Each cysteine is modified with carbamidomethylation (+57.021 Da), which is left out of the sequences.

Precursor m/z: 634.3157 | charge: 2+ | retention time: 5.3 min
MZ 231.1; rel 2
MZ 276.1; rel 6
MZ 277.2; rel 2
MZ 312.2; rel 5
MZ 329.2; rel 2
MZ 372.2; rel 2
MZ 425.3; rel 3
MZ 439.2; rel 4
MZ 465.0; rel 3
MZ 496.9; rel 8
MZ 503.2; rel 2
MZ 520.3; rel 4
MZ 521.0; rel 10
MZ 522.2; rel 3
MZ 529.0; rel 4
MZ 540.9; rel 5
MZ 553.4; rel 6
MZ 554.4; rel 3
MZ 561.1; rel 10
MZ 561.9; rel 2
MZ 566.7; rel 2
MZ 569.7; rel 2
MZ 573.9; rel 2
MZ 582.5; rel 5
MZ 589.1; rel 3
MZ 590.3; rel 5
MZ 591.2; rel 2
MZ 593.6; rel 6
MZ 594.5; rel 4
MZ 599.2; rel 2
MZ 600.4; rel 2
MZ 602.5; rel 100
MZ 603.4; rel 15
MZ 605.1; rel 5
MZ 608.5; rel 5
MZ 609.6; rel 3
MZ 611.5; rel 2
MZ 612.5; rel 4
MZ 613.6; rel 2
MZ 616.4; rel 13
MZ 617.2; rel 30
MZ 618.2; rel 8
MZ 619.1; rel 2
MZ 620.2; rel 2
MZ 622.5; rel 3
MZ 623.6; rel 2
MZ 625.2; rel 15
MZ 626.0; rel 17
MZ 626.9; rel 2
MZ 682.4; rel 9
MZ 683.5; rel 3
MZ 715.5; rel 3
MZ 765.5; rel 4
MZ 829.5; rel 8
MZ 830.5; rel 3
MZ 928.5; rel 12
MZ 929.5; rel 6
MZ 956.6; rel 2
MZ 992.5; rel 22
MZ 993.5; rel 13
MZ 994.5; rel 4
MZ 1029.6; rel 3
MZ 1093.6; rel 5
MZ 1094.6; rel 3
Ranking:
* FKYM[Oxidation]EQLHR (99%)
PTMs: oxidation on M4 | Molecular formula: C57H86N16O15S | Monoisotopic mass: 1266.6179 Da | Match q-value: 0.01 | Protein match: Ubiquitin carboxyl-terminal hydrolase 46 (Usp46, P62069) | Protein's organism: Mus musculus | Observed mass: 1266.617 Da | Residues whose order the peaks leave open: none
Annotated peaks: 276.1 b2, 312.2 y2, 425.3 y3, 439.2 b3, 496.9 y7++, 553.4 y4, 554.4 y4 isotope, 561.1 y8++, 625.2 precursor-H2O++, 682.4 y5, 683.5 y5 isotope, 715.5 b5, 829.5 y6, 830.5 y6 isotope, 928.5 a7, 956.6 b7, 992.5 y7, 993.5 y7 isotope, 1093.6 b8, 1094.6 b8 isotope

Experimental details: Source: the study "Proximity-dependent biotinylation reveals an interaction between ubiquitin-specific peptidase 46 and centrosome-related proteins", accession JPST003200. This sample is of Mus musculus origin. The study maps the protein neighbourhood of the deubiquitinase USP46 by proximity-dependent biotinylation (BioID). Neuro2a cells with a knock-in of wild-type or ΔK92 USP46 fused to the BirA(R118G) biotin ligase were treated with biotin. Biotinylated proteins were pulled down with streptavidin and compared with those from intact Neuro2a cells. Conditions of this sample: strain: Neuro2a; material: cells; treatment: biotin; extract: streptavidin pull-down, SDS-PAGE gel slice, in-gel trypsin digest; method: nanoLC C18, LTQ-Orbitrap Velos Pro, data-dependent CID. The sample was digested using trypsin. Fragment tolerance: 0.5 m/z.